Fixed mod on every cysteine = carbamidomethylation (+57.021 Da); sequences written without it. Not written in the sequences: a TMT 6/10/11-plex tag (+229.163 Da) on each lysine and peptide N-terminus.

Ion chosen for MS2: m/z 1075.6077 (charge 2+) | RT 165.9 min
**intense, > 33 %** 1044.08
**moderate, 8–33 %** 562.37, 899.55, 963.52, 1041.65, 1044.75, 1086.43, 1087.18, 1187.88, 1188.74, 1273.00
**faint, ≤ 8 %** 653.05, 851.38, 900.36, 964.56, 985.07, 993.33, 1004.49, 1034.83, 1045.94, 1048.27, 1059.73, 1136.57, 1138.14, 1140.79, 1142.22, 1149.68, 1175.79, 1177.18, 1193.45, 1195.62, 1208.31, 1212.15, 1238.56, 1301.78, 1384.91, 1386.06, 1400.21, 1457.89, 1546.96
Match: TCLM(ox)VLPSVQTIWK
Certainty: 90%
Mods: oxidation on M4
Calculated mass: 2149.2045 Da
Precursor mass error: -1.7 ppm
Share of listed intensity explained: 16%
Bonds covered: 3 of 13
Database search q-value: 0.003
Source protein: Caveolin-2 (CAV2, P51636)
Organism: Homo sapiens
Precursor neutral mass: 2149.201 Da
Labelled peaks:
562.37 → y2
963.52 → b6
964.56 → b6 M+1
1187.88 → y8
1188.74 → y8 M+1
1457.89 → b11-18
1546.96 → y11

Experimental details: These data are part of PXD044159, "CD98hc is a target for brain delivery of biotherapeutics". Species sampled: Homo sapiens. Brain capillaries lysed in DDM buffer, sonicated, reduced/alkylated, TCA-precipitated, LysC/trypsin digested, TMT 10-plex labelled, pooled, high-pH reversed-phase fractionated into 8 fractions; LC-MS2/MS3 on Orbitrap Fusion. The sample was digested using trypsin. Recorded with CID fragmentation (instrument: Orbitrap Fusion). The fragment scans are low resolution (about ±0.5 m/z).